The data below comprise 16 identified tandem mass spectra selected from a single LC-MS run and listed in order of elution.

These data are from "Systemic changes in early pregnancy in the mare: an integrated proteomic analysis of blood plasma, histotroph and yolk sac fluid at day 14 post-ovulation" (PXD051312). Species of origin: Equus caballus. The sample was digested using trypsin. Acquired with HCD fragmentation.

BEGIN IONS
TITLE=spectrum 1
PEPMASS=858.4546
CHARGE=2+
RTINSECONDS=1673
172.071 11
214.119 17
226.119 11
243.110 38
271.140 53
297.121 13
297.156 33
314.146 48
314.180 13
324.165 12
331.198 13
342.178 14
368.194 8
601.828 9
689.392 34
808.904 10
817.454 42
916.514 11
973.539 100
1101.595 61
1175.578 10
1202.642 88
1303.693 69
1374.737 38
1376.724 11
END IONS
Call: VNGAATTQGVQTTRPSK
Estimated confidence: firm, 99%
Modified residues: none
Share of listed intensity explained: 87%
Order not shown by the fragments: V1-N2, T12-R14, P15-K17
Peak assignments: 172.071 = internal NG, 214.119 = b2, 243.110 = internal NGA, 271.140 = b3, 314.146 = internal NGAA, 314.180 = a4, 324.165 = b4-H2O, 331.198 = y3, 342.178 = b4, 601.828 = y11(2+), 689.392 = y6, 817.454 = y7, 916.514 = y8, 973.539 = y9, 1101.595 = y10, 1202.642 = y11, 1303.693 = y12, 1374.737 = y13

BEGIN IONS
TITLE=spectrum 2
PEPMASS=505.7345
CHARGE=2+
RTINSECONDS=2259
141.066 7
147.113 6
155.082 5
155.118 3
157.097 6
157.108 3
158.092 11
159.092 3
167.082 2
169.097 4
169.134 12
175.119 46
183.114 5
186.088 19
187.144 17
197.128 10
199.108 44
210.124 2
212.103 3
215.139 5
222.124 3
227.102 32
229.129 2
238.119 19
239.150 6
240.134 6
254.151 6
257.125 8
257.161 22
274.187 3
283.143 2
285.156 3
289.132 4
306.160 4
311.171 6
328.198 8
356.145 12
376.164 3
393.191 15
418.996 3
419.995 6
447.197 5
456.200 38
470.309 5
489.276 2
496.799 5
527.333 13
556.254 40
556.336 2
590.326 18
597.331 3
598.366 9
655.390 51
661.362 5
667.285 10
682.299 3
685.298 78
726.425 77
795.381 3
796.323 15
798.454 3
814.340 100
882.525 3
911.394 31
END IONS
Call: VPEEYSMR
Estimated confidence: firm, 99%
Modified residues: none
Share of listed intensity explained: 57%
Order not shown by the fragments: none
Peak assignments: 157.108 = y1-H2O, 158.092 = y1-NH3, 169.134 = a2, 175.119 = y1, 197.128 = b2, 199.108 = internal PE-CO, 227.102 = internal PE, 289.132 = y2-NH3, 306.160 = y2, 356.145 = internal PEE, 376.164 = y3-NH3, 393.191 = y3, 447.197 = y7-H2O(2+), 456.200 = y7(2+), 556.254 = y4, 667.285 = y5-H2O, 685.298 = y5, 796.323 = y6-H2O, 814.340 = y6, 911.394 = y7

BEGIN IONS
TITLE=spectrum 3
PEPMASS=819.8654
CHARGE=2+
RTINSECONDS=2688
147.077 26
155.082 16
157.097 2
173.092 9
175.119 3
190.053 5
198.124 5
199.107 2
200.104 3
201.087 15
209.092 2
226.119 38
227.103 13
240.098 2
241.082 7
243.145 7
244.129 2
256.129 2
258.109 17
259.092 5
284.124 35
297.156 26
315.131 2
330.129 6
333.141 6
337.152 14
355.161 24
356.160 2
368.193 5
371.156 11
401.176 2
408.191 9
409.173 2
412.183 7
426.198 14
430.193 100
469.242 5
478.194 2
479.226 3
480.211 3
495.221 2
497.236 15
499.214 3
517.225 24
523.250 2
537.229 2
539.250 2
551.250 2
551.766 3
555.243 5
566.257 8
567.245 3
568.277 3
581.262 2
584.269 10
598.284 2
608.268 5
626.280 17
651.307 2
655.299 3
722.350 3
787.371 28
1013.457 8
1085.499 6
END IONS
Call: AEEPQAPEQAASPGEQ
Estimated confidence: firm, 99%
Modified residues: none
Share of listed intensity explained: 80%
Order not shown by the fragments: A1-E2, P4-Q5, P7-A11, G14-E15
Peak assignments: 147.077 = y1, 155.082 = internal PG, 173.092 = a2, 198.124 = internal PQ-CO, 199.107 = internal EP-CO, 200.104 = internal QA, 201.087 = b2, 209.092 = internal EP-H2O, 226.119 = internal PQ, 227.103 = internal EP, 256.129 = internal ASP, 258.109 = y2-H2O, 259.092 = y2-NH3, 284.124 = internal PGE, 297.156 = internal PQA, 315.131 = y3-H2O, 330.129 = b3, 333.141 = y3, 337.152 = internal EPQ-H2O, 355.161 = internal EPQ, 371.156 = internal SPGE, 409.173 = b4-H2O, 412.183 = y4-H2O, 426.198 = internal EPQA, 430.193 = y4, 497.236 = internal PEQAA, 499.214 = y5-H2O, 517.225 = y5, 523.250 = internal PQAPE, 537.229 = b5-H2O, 555.243 = b5, 584.269 = internal PEQAAS, 598.284 = a6, 608.268 = b6-H2O, 626.280 = b6, 651.307 = internal PQAPEQ, 1013.457 = y10

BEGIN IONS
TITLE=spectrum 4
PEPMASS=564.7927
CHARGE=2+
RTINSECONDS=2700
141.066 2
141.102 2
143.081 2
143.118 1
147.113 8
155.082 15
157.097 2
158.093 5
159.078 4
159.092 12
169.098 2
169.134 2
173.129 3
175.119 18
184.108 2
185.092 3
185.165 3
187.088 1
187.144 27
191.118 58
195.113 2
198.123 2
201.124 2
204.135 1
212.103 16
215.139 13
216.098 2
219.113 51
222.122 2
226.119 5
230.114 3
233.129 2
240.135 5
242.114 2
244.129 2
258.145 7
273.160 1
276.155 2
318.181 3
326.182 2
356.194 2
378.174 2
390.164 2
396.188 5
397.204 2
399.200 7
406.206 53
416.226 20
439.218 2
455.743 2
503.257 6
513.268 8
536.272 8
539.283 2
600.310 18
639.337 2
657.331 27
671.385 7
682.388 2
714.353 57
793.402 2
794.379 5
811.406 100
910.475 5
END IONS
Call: AFVPGGPSPGSR
Estimated confidence: firm, 99%
Modified residues: none
Share of listed intensity explained: 75%
Order not shown by the fragments: A1-F2, P9-S11
Peak assignments: 155.082 = internal PG, 157.097 = internal PS-CO, 158.093 = y1-NH3, 175.119 = y1, 185.092 = internal PS, 191.118 = a2, 212.103 = internal PGG, 219.113 = b2, 242.114 = internal GPS, 318.181 = b3, 396.188 = internal PGGPS, 397.204 = y9-H2O(2+), 399.200 = y4-NH3, 406.206 = y9(2+), 416.226 = y4, 455.743 = y10(2+), 503.257 = y5, 600.310 = y6, 657.331 = y7, 714.353 = y8, 793.402 = y9-H2O, 794.379 = y9-NH3, 811.406 = y9, 910.475 = y10

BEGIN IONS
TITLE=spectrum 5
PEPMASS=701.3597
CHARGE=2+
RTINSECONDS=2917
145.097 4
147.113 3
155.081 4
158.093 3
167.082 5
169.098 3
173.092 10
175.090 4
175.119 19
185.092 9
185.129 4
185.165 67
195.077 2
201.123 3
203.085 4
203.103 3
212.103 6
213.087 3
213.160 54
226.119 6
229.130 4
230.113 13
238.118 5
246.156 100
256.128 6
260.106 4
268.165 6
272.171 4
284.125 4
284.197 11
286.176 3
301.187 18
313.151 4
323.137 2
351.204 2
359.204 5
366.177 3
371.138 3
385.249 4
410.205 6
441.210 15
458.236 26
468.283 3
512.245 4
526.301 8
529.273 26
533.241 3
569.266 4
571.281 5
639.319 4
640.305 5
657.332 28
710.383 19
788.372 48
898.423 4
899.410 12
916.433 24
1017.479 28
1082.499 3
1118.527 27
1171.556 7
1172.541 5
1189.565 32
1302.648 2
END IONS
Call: VLATTQMQAPDAR
Estimated confidence: firm, 99%
Modified residues: none
Share of listed intensity explained: 83%
Order not shown by the fragments: P10-D11
Peak assignments: 145.097 = internal AT-CO, 155.081 = internal AT-H2O, 158.093 = y1-NH3, 169.098 = internal AP, 173.092 = internal AT, 175.119 = y1, 185.092 = internal PD-CO, 185.129 = internal LA, 185.165 = a2, 203.103 = internal TT, 212.103 = internal TQ-H2O, 213.087 = internal PD, 213.160 = b2, 229.130 = y2-NH3, 230.113 = internal TQ, 246.156 = y2, 260.106 = internal QM, 268.165 = internal LAT-H2O, 284.125 = internal APD, 284.197 = b3, 286.176 = internal LAT, 385.249 = b4, 441.210 = y4-NH3, 458.236 = y4, 468.283 = b5-H2O, 512.245 = y5-NH3, 529.273 = y5, 639.319 = y6-H2O, 640.305 = y6-NH3, 657.332 = y6, 788.372 = y7, 898.423 = y8-H2O, 899.410 = y8-NH3, 916.433 = y8, 1017.479 = y9, 1118.527 = y10, 1171.556 = y11-H2O, 1172.541 = y11-NH3, 1189.565 = y11, 1302.648 = y12

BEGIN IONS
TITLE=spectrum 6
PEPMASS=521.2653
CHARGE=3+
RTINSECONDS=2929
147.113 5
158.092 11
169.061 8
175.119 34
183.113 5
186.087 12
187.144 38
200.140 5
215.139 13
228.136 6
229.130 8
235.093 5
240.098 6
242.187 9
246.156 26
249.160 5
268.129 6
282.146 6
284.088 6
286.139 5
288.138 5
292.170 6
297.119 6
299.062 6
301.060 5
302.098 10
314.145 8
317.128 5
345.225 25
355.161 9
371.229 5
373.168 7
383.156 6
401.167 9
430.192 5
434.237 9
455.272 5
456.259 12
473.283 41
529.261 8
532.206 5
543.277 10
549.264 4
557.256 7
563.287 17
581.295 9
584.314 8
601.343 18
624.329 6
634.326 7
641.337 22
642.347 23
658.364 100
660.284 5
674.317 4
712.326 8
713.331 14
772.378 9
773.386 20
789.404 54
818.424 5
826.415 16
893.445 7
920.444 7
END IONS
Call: LKEGDVMMGQQVAR
Estimated confidence: firm, 99%
Modified residues: none
Share of listed intensity explained: 65%
Order not shown by the fragments: L1-K2, G4-D5
Peak assignments: 158.092 = y1-NH3, 175.119 = y1, 186.087 = internal GQ, 200.140 = internal QV-CO, 228.136 = internal QV, 229.130 = y2-NH3, 242.187 = b2, 246.156 = y2, 284.088 = internal EGD-H2O, 302.098 = internal EGD, 314.145 = internal GQQ, 317.128 = internal MGQ, 345.225 = y3, 371.229 = b3, 401.167 = internal EGDV, 430.192 = internal KEGD, 455.272 = y4-H2O, 456.259 = y4-NH3, 473.283 = y4, 543.277 = b5, 584.314 = y5-NH3, 601.343 = y5, 641.337 = y6-NH3, 642.347 = b6, 658.364 = y6, 772.378 = y7-NH3, 773.386 = b7, 789.404 = y7, 920.444 = y8

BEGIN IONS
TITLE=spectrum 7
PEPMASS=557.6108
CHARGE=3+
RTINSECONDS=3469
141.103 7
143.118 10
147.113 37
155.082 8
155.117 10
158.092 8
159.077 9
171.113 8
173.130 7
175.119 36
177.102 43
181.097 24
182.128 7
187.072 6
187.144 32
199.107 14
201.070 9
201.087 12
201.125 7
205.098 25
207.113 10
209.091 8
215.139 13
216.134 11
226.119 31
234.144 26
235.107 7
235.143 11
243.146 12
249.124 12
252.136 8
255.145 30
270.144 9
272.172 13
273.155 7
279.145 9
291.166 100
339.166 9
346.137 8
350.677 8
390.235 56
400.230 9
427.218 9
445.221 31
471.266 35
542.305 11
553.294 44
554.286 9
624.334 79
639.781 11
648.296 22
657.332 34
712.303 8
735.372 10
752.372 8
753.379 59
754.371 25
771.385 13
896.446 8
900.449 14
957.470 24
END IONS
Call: MNKAPTAGFEAYVGSK
Estimated confidence: firm, 99%
Modified residues: none
Share of listed intensity explained: 59%
Order not shown by the fragments: M1-A4, P5-A7
Peak assignments: 147.113 = y1, 171.113 = internal PT-CO, 177.102 = internal GF-CO, 181.097 = internal PT-H2O, 199.107 = internal PT, 201.087 = internal EA, 205.098 = internal GF, 207.113 = internal AY-CO, 216.134 = y2-H2O, 234.144 = y2, 235.107 = internal AY, 243.146 = internal NK, 252.136 = internal APT-H2O, 270.144 = internal APT, 273.155 = y3-H2O, 291.166 = y3, 390.235 = y4, 427.218 = b4-H2O, 445.221 = b4, 553.294 = y5, 624.334 = y6, 735.372 = y7-H2O, 753.379 = y7, 771.385 = b8, 900.449 = y8, 957.470 = y9

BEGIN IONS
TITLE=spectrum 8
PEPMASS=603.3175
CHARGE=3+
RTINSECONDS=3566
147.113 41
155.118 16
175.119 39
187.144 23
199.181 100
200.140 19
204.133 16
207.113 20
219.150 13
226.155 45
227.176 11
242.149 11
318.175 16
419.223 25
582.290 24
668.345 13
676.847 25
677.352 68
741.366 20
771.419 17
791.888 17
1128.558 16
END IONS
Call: IIGGDPKGNNFLYTNGK
Estimated confidence: good, 90%
Modified residues: none
Share of listed intensity explained: 64%
Order not shown by the fragments: G3-D5, P6-L12
Peak assignments: 147.113 = y1, 199.181 = a2, 204.133 = y2, 226.155 = internal PK, 227.176 = b2, 318.175 = y3, 419.223 = y4, 582.290 = y5, 668.345 = y12-NH3(2+), 676.847 = y12(2+), 677.352 = y6-H2O

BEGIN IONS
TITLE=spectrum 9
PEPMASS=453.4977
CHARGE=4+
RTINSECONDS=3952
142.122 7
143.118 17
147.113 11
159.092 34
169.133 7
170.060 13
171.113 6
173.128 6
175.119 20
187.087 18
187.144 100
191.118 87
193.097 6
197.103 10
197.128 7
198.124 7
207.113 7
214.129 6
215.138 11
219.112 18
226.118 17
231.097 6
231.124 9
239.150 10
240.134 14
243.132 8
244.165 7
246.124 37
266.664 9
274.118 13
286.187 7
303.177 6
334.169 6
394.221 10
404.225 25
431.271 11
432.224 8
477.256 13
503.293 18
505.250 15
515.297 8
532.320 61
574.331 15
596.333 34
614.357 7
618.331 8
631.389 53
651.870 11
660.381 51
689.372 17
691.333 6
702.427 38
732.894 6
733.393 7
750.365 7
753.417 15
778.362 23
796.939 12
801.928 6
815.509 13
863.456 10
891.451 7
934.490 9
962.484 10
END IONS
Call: AFSWGRYQLAVTQRK
Estimated confidence: firm, 99%
Modified residues: none
Share of listed intensity explained: 50%
Order not shown by the fragments: A1-F2, G5-Q8, Q13-R14
Peak assignments: 143.118 = internal AV-CO, 147.113 = y1, 159.092 = imm W, 171.113 = internal AV, 191.118 = a2, 214.129 = internal GR, 219.112 = b2, 246.124 = internal SW-CO, 266.664 = y4(2+), 274.118 = internal SW, 286.187 = y2-NH3, 431.271 = y3, 505.250 = internal GRYQ, 515.297 = y4-NH3, 532.320 = y4, 614.357 = y5-NH3, 631.389 = y5, 651.870 = y11-NH3(2+), 660.381 = y11(2+), 702.427 = y6, 753.417 = y12(2+), 796.939 = y13(2+), 815.509 = y7

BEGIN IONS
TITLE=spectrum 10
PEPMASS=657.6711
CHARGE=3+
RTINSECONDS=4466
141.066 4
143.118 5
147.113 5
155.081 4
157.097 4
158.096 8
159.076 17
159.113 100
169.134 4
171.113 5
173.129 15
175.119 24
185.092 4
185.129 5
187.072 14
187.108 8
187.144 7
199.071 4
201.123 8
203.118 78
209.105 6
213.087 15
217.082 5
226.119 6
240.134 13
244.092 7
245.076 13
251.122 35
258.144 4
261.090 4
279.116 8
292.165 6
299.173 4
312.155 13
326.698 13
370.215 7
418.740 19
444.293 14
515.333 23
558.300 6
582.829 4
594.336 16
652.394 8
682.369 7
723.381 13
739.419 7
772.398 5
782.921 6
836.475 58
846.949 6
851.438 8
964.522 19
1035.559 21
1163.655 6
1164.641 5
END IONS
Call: FMETVAEKALQEYRQK
Estimated confidence: firm, 99%
Modified residues: none
Share of listed intensity explained: 20%
Order not shown by the fragments: F1-M2, E3-V5, A6-E7, Y13-Q15
Peak assignments: 147.113 = y1, 251.122 = a2, 258.144 = y2-NH3, 279.116 = b2, 594.336 = y4, 682.369 = y11(2+), 723.381 = y5, 846.949 = y14(2+), 851.438 = y6, 964.522 = y7, 1035.559 = y8, 1163.655 = y9

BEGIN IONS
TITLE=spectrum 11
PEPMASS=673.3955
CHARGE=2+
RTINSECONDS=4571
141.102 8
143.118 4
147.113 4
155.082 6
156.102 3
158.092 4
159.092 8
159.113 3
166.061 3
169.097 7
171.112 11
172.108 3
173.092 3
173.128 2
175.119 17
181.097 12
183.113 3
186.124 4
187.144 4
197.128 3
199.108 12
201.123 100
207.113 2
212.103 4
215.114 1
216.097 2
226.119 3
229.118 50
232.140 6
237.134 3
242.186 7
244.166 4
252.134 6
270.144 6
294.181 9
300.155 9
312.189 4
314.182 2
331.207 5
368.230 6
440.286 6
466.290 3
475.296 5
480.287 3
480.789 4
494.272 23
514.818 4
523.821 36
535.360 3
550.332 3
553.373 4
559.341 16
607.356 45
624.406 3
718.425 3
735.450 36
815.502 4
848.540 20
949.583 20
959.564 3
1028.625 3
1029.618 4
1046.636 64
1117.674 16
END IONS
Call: DIAPTLKLYVGR
Estimated confidence: firm, 99%
Modified residues: none
Share of listed intensity explained: 87%
Order not shown by the fragments: D1-I2
Peak assignments: 141.102 = internal AP-CO, 158.092 = y1-NH3, 169.097 = internal AP, 171.112 = internal PT-CO, 175.119 = y1, 181.097 = internal PT-H2O, 199.108 = internal PT, 201.123 = a2, 215.114 = y2-NH3, 229.118 = b2, 232.140 = y2, 242.186 = internal LK, 252.134 = internal APT-H2O, 270.144 = internal APT, 294.181 = internal PTL-H2O, 300.155 = b3, 312.189 = internal PTL, 314.182 = y3-NH3, 331.207 = y3, 368.230 = y6(2+), 440.286 = internal PTLK, 466.290 = y8-H2O(2+), 475.296 = y8(2+), 494.272 = y4, 514.818 = y9-H2O(2+), 523.821 = y9(2+), 550.332 = y10-H2O(2+), 553.373 = internal PTLKL, 559.341 = y10(2+), 607.356 = y5, 718.425 = y6-NH3, 735.450 = y6, 848.540 = y7, 949.583 = y8, 1028.625 = y9-H2O, 1029.618 = y9-NH3, 1046.636 = y9, 1117.674 = y10

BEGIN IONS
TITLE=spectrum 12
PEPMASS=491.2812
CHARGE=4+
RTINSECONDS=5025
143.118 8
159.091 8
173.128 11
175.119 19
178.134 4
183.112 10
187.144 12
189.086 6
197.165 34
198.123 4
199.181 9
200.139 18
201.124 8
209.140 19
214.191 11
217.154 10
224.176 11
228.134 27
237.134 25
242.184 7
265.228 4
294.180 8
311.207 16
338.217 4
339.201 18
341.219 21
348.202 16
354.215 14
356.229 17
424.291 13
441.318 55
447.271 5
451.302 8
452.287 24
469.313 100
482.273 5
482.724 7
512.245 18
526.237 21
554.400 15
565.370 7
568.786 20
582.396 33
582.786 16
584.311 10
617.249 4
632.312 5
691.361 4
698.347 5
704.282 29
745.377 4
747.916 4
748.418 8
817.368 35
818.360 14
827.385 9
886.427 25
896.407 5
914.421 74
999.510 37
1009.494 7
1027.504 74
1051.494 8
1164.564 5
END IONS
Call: KINIILSETDRDPLHVV
Estimated confidence: good, 90%
Modified residues: none
Share of listed intensity explained: 35%
Order not shown by the fragments: K1-I2, L6-L14
Peak assignments: 214.191 = a2, 217.154 = y2, 224.176 = b2-H2O, 242.184 = b2, 338.217 = b3-H2O, 339.201 = b3-NH3, 341.219 = internal INI, 348.202 = internal PLH, 354.215 = y3, 356.229 = b3, 441.318 = a4, 447.271 = b8-H2O(2+), 451.302 = b4-H2O, 452.287 = b4-NH3, 469.313 = b4, 482.273 = internal RDPL, 554.400 = a5, 565.370 = b5-NH3, 582.396 = b5

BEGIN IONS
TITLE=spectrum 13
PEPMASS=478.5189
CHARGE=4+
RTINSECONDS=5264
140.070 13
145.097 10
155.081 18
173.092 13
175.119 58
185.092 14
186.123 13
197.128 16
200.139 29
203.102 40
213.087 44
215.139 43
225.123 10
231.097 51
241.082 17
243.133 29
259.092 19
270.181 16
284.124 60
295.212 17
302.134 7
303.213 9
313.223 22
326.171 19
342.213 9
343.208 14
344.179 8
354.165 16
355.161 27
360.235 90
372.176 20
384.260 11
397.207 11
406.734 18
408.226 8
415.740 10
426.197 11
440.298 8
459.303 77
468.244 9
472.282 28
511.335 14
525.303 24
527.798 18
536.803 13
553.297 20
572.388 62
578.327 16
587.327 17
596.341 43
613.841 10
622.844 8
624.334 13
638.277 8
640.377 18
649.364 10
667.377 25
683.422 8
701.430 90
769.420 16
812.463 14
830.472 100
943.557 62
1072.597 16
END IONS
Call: AKLPDAAATELEELVGKR
Estimated confidence: firm, 99%
Modified residues: none
Share of listed intensity explained: 91%
Order not shown by the fragments: A1-K2, P4-D5
Peak assignments: 145.097 = internal AT-CO, 155.081 = internal AT-H2O, 173.092 = internal AT, 175.119 = y1, 185.092 = internal PD-CO, 186.123 = internal GK, 197.128 = b4-NH3(2+), 200.139 = b2, 203.102 = internal TE-CO, 213.087 = internal PD, 215.139 = internal EL-CO, 225.123 = internal EL-H2O, 231.097 = internal TE, 241.082 = internal EE-H2O, 243.133 = internal EL, 259.092 = internal EE, 270.181 = internal LVG, 284.124 = internal PDA, 295.212 = b3-H2O, 302.134 = internal ATE, 303.213 = y2, 313.223 = b3, 326.171 = internal LPD, 342.213 = y6-H2O(2+), 343.208 = y3-NH3, 344.179 = internal TEL, 354.165 = internal ELE-H2O, 355.161 = internal PDAA, 360.235 = y3, 372.176 = internal ELE, 397.207 = internal LPDA, 406.734 = y7-H2O(2+), 415.740 = y7(2+), 426.197 = internal PDAAA, 459.303 = y4, 472.282 = y8(2+), 525.303 = b5, 527.798 = y9-H2O(2+), 536.803 = y9(2+), 572.388 = y5, 578.327 = b6-H2O, 587.327 = y10(2+), 596.341 = b6, 613.841 = y11-H2O(2+), 622.844 = y11(2+), 649.364 = b7-H2O, 667.377 = b7, 683.422 = y6-H2O, 701.430 = y6, 812.463 = y7-H2O, 830.472 = y7, 943.557 = y8, 1072.597 = y9

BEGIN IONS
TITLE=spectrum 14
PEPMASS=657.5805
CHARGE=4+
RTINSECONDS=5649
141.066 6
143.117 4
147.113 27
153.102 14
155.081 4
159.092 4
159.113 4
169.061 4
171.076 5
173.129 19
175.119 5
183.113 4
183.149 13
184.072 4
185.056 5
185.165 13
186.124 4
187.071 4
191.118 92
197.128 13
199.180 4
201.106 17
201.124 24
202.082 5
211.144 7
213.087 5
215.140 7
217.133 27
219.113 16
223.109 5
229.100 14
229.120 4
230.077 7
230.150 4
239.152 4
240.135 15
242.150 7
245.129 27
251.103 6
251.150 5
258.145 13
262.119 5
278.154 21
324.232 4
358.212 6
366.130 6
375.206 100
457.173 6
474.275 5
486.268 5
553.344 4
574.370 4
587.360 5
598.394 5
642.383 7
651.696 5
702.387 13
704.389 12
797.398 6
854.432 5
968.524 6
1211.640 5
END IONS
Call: AFNDPFIQKEKEDLSYDLVPMK
Estimated confidence: good, 90%
Modified residues: none
Share of listed intensity explained: 73%
Order not shown by the fragments: A1-F2, N3-Y16
Peak assignments: 147.113 = y1, 173.129 = internal LS-CO, 183.113 = internal LS-H2O, 191.118 = a2, 197.128 = internal VP, 201.106 = b2-H2O, 201.124 = internal LS, 202.082 = internal ND-CO, 213.087 = internal DP, 217.133 = internal PF-CO, 219.113 = b2, 223.109 = internal SY-CO, 229.100 = internal PM, 229.120 = internal DL, 230.077 = internal ND, 230.150 = internal KE-CO, 240.135 = internal KE-H2O, 242.150 = internal IQ, 245.129 = internal PF, 251.103 = internal SY, 258.145 = internal KE, 262.119 = internal FN, 278.154 = y2, 358.212 = internal PFI, 366.130 = internal SYD, 375.206 = y3, 474.275 = y4, 587.360 = y5, 702.387 = y6

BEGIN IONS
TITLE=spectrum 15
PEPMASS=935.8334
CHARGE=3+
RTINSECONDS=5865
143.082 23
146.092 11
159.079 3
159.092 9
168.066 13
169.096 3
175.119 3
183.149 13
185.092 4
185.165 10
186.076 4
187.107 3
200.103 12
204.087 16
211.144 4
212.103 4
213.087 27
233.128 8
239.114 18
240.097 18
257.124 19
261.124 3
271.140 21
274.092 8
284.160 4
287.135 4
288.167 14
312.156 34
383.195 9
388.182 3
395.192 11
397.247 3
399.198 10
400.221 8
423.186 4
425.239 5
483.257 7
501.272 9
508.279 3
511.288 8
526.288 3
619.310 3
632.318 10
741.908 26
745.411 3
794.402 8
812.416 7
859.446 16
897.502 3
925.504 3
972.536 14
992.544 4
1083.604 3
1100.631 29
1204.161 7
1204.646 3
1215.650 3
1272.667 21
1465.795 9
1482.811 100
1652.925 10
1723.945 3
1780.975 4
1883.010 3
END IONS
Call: AAQQPDVLTTGAGIPIGDKLNIMTAGPR
Estimated confidence: firm, 99%
Modified residues: none
Share of listed intensity explained: 68%
Order not shown by the fragments: P5-T10, G13-I14, P15-I16, T24-P27
Peak assignments: 143.082 = b2, 175.119 = y1, 183.149 = internal IP-CO, 185.092 = internal PD-CO, 200.103 = internal AQ, 211.144 = internal IP, 213.087 = internal PD, 257.124 = internal QQ, 271.140 = b3, 287.135 = internal TGAG, 312.156 = internal PDV, 383.195 = internal PIGD, 399.198 = b4, 425.239 = internal PDVL, 501.272 = y5, 511.288 = internal PIGDK, 526.288 = internal PDVLT, 632.318 = y6, 741.908 = y14(2+), 745.411 = y7, 859.446 = y8, 972.536 = y9, 1083.604 = y10-NH3, 1100.631 = y10, 1204.161 = y24(2+), 1215.650 = y11, 1272.667 = y12, 1465.795 = y14-NH3, 1482.811 = y14, 1652.925 = y16, 1723.945 = y17, 1780.975 = y18

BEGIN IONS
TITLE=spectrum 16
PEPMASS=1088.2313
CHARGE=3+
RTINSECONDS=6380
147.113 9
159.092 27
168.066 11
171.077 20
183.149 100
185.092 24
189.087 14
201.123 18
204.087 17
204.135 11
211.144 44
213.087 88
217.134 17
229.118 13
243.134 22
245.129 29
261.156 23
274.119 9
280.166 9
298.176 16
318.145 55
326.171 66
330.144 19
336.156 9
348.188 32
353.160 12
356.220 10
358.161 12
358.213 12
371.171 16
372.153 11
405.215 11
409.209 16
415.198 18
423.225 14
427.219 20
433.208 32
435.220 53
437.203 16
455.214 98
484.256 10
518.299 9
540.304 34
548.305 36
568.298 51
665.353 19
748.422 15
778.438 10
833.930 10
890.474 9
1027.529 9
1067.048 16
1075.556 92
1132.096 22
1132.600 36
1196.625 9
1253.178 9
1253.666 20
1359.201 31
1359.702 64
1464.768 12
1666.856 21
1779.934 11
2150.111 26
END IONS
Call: STFPLPDLELPSWLSNGNYRVQSILSSGGK
Estimated confidence: firm, 99%
Modified residues: none
Share of listed intensity explained: 66%
Order not shown by the fragments: S1-T2, P6-L8, P11-W13, S15-Q22, S23-I24
Peak assignments: 147.113 = y1, 159.092 = imm W, 171.077 = b2-H2O, 189.087 = b2, 204.135 = y2, 261.156 = y3, 280.166 = internal LPS-H2O, 298.176 = internal LPS, 318.145 = b3-H2O, 326.171 = internal LPD, 336.156 = b3, 348.188 = y4, 353.160 = internal PSW-H2O, 356.220 = internal LEL, 358.161 = internal DLE, 358.213 = internal FPL, 371.171 = internal PSW, 405.215 = a4, 415.198 = b4-H2O, 423.225 = internal PLPD, 427.219 = internal ELPS, 433.208 = b4, 435.220 = y5, 455.214 = internal PDLE, 484.256 = internal LPSW, 548.305 = y6, 568.298 = internal PDLEL, 665.353 = internal PLPDLE, 748.422 = y8, 833.930 = y16(2+), 890.474 = y17(2+), 1067.048 = y20-NH3(2+), 1075.556 = y20(2+), 1132.096 = y21(2+), 1132.600 = y21(2+) isotope, 1196.625 = y22(2+), 1359.201 = y25(2+), 1359.702 = y25(2+) isotope, 1666.856 = y16, 1779.934 = y17, 2150.111 = y20